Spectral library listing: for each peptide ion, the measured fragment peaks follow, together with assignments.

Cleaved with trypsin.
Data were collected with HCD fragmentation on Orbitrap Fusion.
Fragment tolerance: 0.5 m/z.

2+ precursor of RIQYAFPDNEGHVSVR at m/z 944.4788
m=129.2 h=28 [a1]
m=157.1 h=51 [y1-H2O]
m=167.1 h=19
m=175.1 h=215 [y1]
m=176.2 h=29
m=185.0 h=21
m=215.1 h=31
m=225.2 h=36
m=226.2 h=20
m=253.1 h=38 [b2-NH3]
m=266.1 h=27
m=270.2 h=18 [b2]
m=328.8 h=132
m=361.1 h=21 [y3]
m=369.2 h=20
m=381.3 h=41 [b3-NH3]
m=386.2 h=88
m=398.3 h=27 [b3]
m=406.3 h=20
m=416.2 h=35
m=434.2 h=46
m=460.2 h=22 [y4]
m=469.3 h=31
m=499.3 h=19
m=516.1 h=33
m=570.3 h=26
m=583.5 h=28
m=584.2 h=32
m=588.2 h=54
m=598.3 h=26
m=615.6 h=75
m=624.4 h=122
m=654.3 h=158 [y6]
m=656.4 h=335
m=657.4 h=91
m=667.3 h=93
m=700.7 h=77
m=715.2 h=109
m=731.3 h=81
m=732.4 h=87
m=734.4 h=97
m=764.6 h=95 [b13^2+]
m=803.2 h=140
m=804.0 h=84
m=822.7 h=140
m=881.6 h=86
m=897.4 h=408 [y8]
m=898.4 h=207 [y8 13C]
m=911.6 h=426
m=912.6 h=610
m=936.2 h=999
m=982.2 h=648
m=1015.5 h=67
m=1019.3 h=43
m=1024.9 h=146
m=1025.5 h=52
m=1045.5 h=73
m=1070.5 h=204
m=1109.4 h=90 [y10]
m=1110.5 h=80
m=1155.5 h=60
m=1156.6 h=153
m=1157.6 h=112
m=1171.6 h=34
m=1206.5 h=39 [a10]
m=1234.6 h=116 [b10]
m=1235.5 h=66 [b10 13C]
m=1257.7 h=45
m=1291.7 h=45 [b11]
m=1292.6 h=58
m=1311.6 h=16
m=1327.7 h=20 [y12]
m=1328.6 h=22
m=1367.3 h=21
m=1385.6 h=19
m=1386.3 h=30
m=1406.8 h=19
m=1411.8 h=15
m=1429.7 h=19
m=1474.0 h=20
m=1491.6 h=29
m=1494.1 h=18
m=1510.7 h=10 [b13-NH3]
m=1521.8 h=15
m=1522.8 h=11
m=1523.8 h=94
m=1524.7 h=12
m=1685.9 h=13
m=1713.8 h=13
m=1714.8 h=46 [y15-NH3]
m=1731.8 h=27 [y15]
m=1732.8 h=27 [y15 13C]
ID confidence: 99%

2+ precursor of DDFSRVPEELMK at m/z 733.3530
m=129.1 h=629 [y1-H2O]
m=130.1 h=451
m=136.1 h=584
m=147.1 h=921 [y1]
m=187.1 h=205
m=199.2 h=187
m=201.2 h=162
m=226.1 h=197
m=227.1 h=169
m=233.2 h=138
m=262.2 h=141
m=278.2 h=824 [y2]
m=339.2 h=128
m=341.6 h=140
m=356.2 h=232
m=368.2 h=110
m=391.2 h=314 [y3]
m=399.3 h=205
m=423.4 h=65 [y7^2+]
m=449.4 h=82
m=452.2 h=84
m=453.4 h=107
m=465.1 h=66 [b4]
m=472.3 h=65
m=520.3 h=214 [y4]
m=538.4 h=263 [b9^2+]
m=567.3 h=337
m=569.3 h=599
m=570.3 h=352
m=571.4 h=138
m=618.2 h=334 [y10^2+]
m=619.0 h=523
m=621.2 h=170 [b5]
m=675.7 h=250
m=682.4 h=515
m=683.4 h=357
m=720.3 h=326 [b6]
m=746.3 h=259 [y6]
m=795.4 h=421
m=796.5 h=248
m=825.4 h=149
m=826.4 h=135
m=844.4 h=98
m=845.4 h=205 [y7]
m=846.4 h=111 [y7 13C]
m=894.1 h=127
m=924.5 h=283
m=925.4 h=313
m=926.6 h=182
m=946.4 h=326 [b8]
m=947.4 h=184 [b8 13C]
m=981.5 h=173
m=1047.4 h=179 [a9]
m=1075.4 h=999 [b9]
m=1076.4 h=728 [b9 13C]
m=1081.5 h=200
m=1088.5 h=180 [y9]
m=1089.5 h=168
m=1110.6 h=102
m=1160.6 h=183 [a10]
m=1161.6 h=131
m=1188.5 h=874 [b10]
m=1189.5 h=578 [b10 13C]
m=1190.5 h=173
m=1217.6 h=73 [y10-H2O]
m=1273.7 h=99
m=1274.5 h=104
m=1291.6 h=261 [a11]
m=1292.6 h=217
m=1293.6 h=78
m=1319.5 h=530 [b11]
m=1320.5 h=475 [b11 13C]
m=1321.5 h=170
m=1337.7 h=114
m=1338.5 h=60
m=1339.5 h=36
m=1401.6 h=45
m=1402.6 h=131
m=1403.6 h=98
m=1404.7 h=53
m=1416.6 h=14
m=1470.9 h=11
ID confidence: 99%

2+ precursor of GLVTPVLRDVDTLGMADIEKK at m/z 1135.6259
m=129.1 h=190 [y1-H2O]
m=130.2 h=61
m=147.1 h=38 [y1]
m=171.1 h=36 [b2]
m=175.1 h=77
m=199.1 h=41
m=201.1 h=73
m=240.1 h=120
m=257.1 h=65 [y2-H2O]
m=258.2 h=55
m=270.3 h=65 [b3]
m=275.2 h=208 [y2]
m=300.2 h=31
m=311.1 h=35
m=312.2 h=32
m=371.2 h=88 [b4]
m=375.1 h=35
m=386.3 h=63 [y3-H2O]
m=404.2 h=135 [y3]
m=416.3 h=29
m=429.3 h=55
m=442.4 h=41
m=487.2 h=87
m=488.2 h=46
m=501.3 h=100
m=502.2 h=35
m=517.3 h=130 [y4]
m=529.2 h=27
m=542.4 h=38
m=599.3 h=31
m=602.3 h=33
m=625.3 h=35
m=632.4 h=49 [y5]
m=643.4 h=45
m=692.4 h=35
m=697.4 h=56
m=703.4 h=73 [y6]
m=739.4 h=39
m=742.5 h=42
m=745.4 h=53
m=761.6 h=37
m=786.3 h=30
m=836.5 h=44 [b8]
m=844.5 h=36
m=851.9 h=37
m=877.6 h=57
m=891.5 h=66 [y8]
m=892.7 h=78
m=925.4 h=50
m=950.3 h=45
m=951.3 h=91
m=962.5 h=46
m=967.5 h=40
m=984.6 h=41
m=1001.1 h=89 [y18^2+]
m=1044.6 h=79
m=1050.6 h=62 [b10]
m=1062.7 h=64
m=1071.7 h=195
m=1084.5 h=62
m=1105.6 h=221 [y10]
m=1126.8 h=403 [precursor-H2O^2+]
m=1165.6 h=242 [b11]
m=1166.6 h=116 [b11 13C]
m=1249.5 h=63
m=1266.6 h=60 [b12]
m=1286.7 h=999
m=1287.6 h=682
m=1288.6 h=235
m=1289.7 h=88
m=1351.8 h=32 [a13]
m=1362.6 h=67
m=1363.7 h=50
m=1379.7 h=108 [b13]
m=1380.7 h=47 [b13 13C]
m=1383.7 h=62
m=1436.7 h=38 [b14]
m=1437.8 h=30 [b14 13C]
m=1468.9 h=22
m=1475.7 h=34
m=1485.9 h=28
m=1496.6 h=31
m=1510.7 h=85
m=1511.7 h=47
m=1521.8 h=36
m=1522.8 h=37
m=1565.8 h=31
m=1567.8 h=67 [b15]
m=1610.8 h=21 [a16]
m=1626.8 h=20
m=1627.7 h=22
m=1638.8 h=37 [b16]
m=1639.7 h=30 [b16 13C]
m=1687.9 h=23
m=1753.9 h=157 [b17]
m=1754.8 h=78 [b17 13C]
m=1867.0 h=42 [b18]
m=1867.9 h=35 [b18 13C]
m=1996.1 h=71 [b19]
m=1997.0 h=22 [b19 13C]
ID confidence: 99%

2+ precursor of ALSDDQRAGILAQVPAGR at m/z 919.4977
m=129.2 h=54
m=130.2 h=43
m=147.1 h=31
m=157.1 h=33
m=175.1 h=85 [y1]
m=185.2 h=37 [b2]
m=213.1 h=21
m=217.2 h=41
m=218.2 h=21
m=243.1 h=22
m=275.1 h=22
m=299.2 h=23
m=300.1 h=22
m=340.2 h=41
m=346.3 h=27
m=362.3 h=22
m=383.2 h=96 [y4-NH3]
m=384.2 h=30 [y4-NH3 13C]
m=400.2 h=167 [y4]
m=401.2 h=34 [y4 13C]
m=421.9 h=21
m=428.3 h=34
m=475.3 h=28
m=499.3 h=43 [y5]
m=500.2 h=23
m=501.3 h=25
m=502.2 h=22 [b5]
m=561.9 h=23
m=571.1 h=21
m=581.6 h=25
m=627.4 h=28 [y6]
m=660.5 h=101
m=669.1 h=999 [y13^2+]
m=669.9 h=140
m=674.3 h=34
m=698.4 h=45 [y7]
m=726.3 h=158 [y14^2+]
m=727.1 h=170
m=775.5 h=27
m=784.6 h=33
m=786.2 h=40 [b7]
m=799.9 h=29
m=811.5 h=53 [y8]
m=812.6 h=32 [y8 13C]
m=853.5 h=30
m=858.6 h=43
m=871.7 h=46
m=898.7 h=49
m=902.6 h=57
m=910.8 h=143 [precursor-H2O^2+]
m=911.6 h=98
m=981.5 h=65 [y10]
m=1027.5 h=48 [b10]
m=1052.6 h=77 [y11]
m=1053.5 h=65 [y11 13C]
m=1077.9 h=22
m=1082.8 h=26
m=1097.7 h=21
m=1113.6 h=22
m=1140.5 h=29 [b11]
m=1141.8 h=45
m=1144.5 h=34
m=1160.1 h=21
m=1163.6 h=21
m=1211.6 h=29 [b12]
m=1212.6 h=23 [b12 13C]
m=1220.6 h=13
m=1223.3 h=15
m=1233.6 h=12
m=1272.0 h=37
m=1300.8 h=14
m=1319.7 h=16
m=1339.7 h=27 [b13]
m=1340.7 h=20 [b13 13C]
m=1344.6 h=15
m=1359.0 h=14
m=1410.7 h=23
m=1411.7 h=30
m=1422.8 h=23
m=1438.8 h=74 [b14]
m=1439.7 h=76 [b14 13C]
m=1475.7 h=23
m=1663.9 h=21 [b17]
m=1664.8 h=15 [b17 13C]
m=1681.9 h=15
m=1682.9 h=24
ID confidence: 99%

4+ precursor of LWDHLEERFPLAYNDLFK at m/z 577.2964
m=129.1 h=573 [y1-H2O]
m=136.0 h=999 [imm. Y]
m=147.1 h=488 [y1]
m=159.0 h=569 [imm. W]
m=187.1 h=447
m=199.2 h=476
m=214.1 h=238
m=215.2 h=226
m=227.1 h=406
m=233.2 h=228
m=272.3 h=348 [a2]
m=294.2 h=395 [y2]
m=300.1 h=117 [b2]
m=343.1 h=126
m=355.1 h=414
m=370.5 h=123
m=374.2 h=126
m=393.1 h=149
m=407.2 h=297 [y3]
m=409.5 h=316
m=439.2 h=159
m=442.1 h=187 [b10^3+]
m=464.2 h=162
m=496.3 h=158
m=521.3 h=294
m=522.2 h=285
m=529.3 h=372
m=557.4 h=307
m=568.0 h=347
m=614.0 h=685 [b9^2+]
m=631.5 h=415 [y15^3+]
m=636.3 h=556 [y5]
m=670.0 h=414 [y16^3+]
m=692.6 h=664 [y11^2+]
m=693.5 h=519
m=719.0 h=567 [b11^2+]
m=726.0 h=584
m=727.1 h=375
m=731.9 h=884 [y17^3+]
m=754.4 h=713 [b12^2+]
m=772.2 h=444
m=821.5 h=381 [y13^2+]
m=835.4 h=255
m=868.4 h=324
m=875.3 h=232
m=877.7 h=283
m=878.5 h=264
m=911.4 h=179
m=917.4 h=170
m=923.4 h=143 [b7]
m=932.6 h=104
m=946.6 h=182 [y15^2+]
m=950.7 h=190 [b15^2+]
m=1004.3 h=88 [y16^2+]
m=1005.0 h=52
m=1025.4 h=55
m=1080.5 h=54
m=1096.6 h=164
m=1097.7 h=56
m=1107.1 h=43
m=1110.6 h=47
m=1114.4 h=88
m=1115.4 h=81
m=1182.6 h=53
m=1191.7 h=50
m=1209.7 h=61
m=1224.4 h=24
m=1227.5 h=41 [y10]
m=1236.5 h=46
m=1243.0 h=56
m=1292.7 h=36
m=1311.6 h=21
m=1322.7 h=20
m=1344.7 h=17
m=1348.5 h=24
m=1357.6 h=21
m=1394.8 h=31
m=1447.5 h=14
m=1462.8 h=11
m=1465.3 h=11
m=1485.6 h=33
m=1507.9 h=18 [b12]
m=1519.8 h=13
m=1527.8 h=11
m=1548.6 h=17
m=1581.8 h=14
m=1608.9 h=15
m=1649.7 h=12
ID confidence: 99%

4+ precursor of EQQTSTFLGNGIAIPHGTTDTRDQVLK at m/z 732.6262
m=120.2 h=114 [imm. F]
m=129.1 h=200 [y1-H2O]
m=133.2 h=134
m=147.1 h=169 [y1]
m=157.1 h=166
m=185.2 h=247
m=212.1 h=128
m=221.2 h=119
m=230.2 h=126 [a2]
m=235.1 h=130
m=240.1 h=410 [b2-H2O]
m=258.2 h=211 [b2]
m=318.2 h=122
m=336.2 h=69
m=351.2 h=78
m=368.2 h=307 [b3-H2O]
m=386.2 h=85 [b3]
m=396.2 h=103
m=430.4 h=526 [y7^2+]
m=451.2 h=92
m=469.2 h=309 [y4-H2O or b4-H2O]
m=470.2 h=106
m=487.3 h=112 [y4 or b4]
m=490.1 h=143 [y13^3+]
m=509.3 h=119
m=517.7 h=93
m=518.5 h=233
m=538.2 h=86 [y9^2+]
m=589.3 h=93 [y16^3+ or y10^2+]
m=590.4 h=73
m=617.5 h=113 [y11^2+]
m=659.4 h=116
m=661.4 h=145
m=665.2 h=112 [y19^3+ or b13-H2O^2+]
m=686.0 h=221 [y12^2+]
m=690.7 h=115
m=703.4 h=119
m=725.6 h=229 [y13-H2O^2+]
m=735.5 h=352
m=791.1 h=338 [y14^2+]
m=826.6 h=999 [y15^2+]
m=827.5 h=225
m=850.4 h=205
m=851.4 h=220
m=859.4 h=130 [y7]
m=883.2 h=239 [y16^2+]
m=911.6 h=384 [y17^2+]
m=912.5 h=115
m=968.6 h=256 [y18^2+ or b19-H2O^2+]
m=988.5 h=219
m=997.2 h=982 [y19^2+]
m=998.1 h=354
m=1034.6 h=370
m=1035.5 h=491
m=1036.5 h=274
m=1045.7 h=77
m=1053.7 h=311 [y20^2+]
m=1054.6 h=142
m=1118.7 h=37
m=1127.2 h=133 [y21^2+]
m=1128.2 h=65
m=1134.5 h=44
m=1163.4 h=51
m=1177.7 h=65 [y22^2+]
m=1208.6 h=30
m=1221.2 h=64
m=1222.3 h=34
m=1233.6 h=143 [y11]
m=1234.5 h=77 [y11 13C]
m=1235.7 h=34
m=1321.7 h=40
m=1339.7 h=13
m=1340.6 h=12
m=1347.6 h=12 [b13]
m=1370.6 h=26 [y12]
m=1371.7 h=22 [y12 13C]
m=1449.7 h=13
m=1450.8 h=13
m=1467.7 h=253 [y13]
m=1468.7 h=145 [y13 13C]
m=1469.7 h=57
m=1470.8 h=16
m=1506.7 h=13
m=1651.9 h=13 [y15]
ID confidence: 99%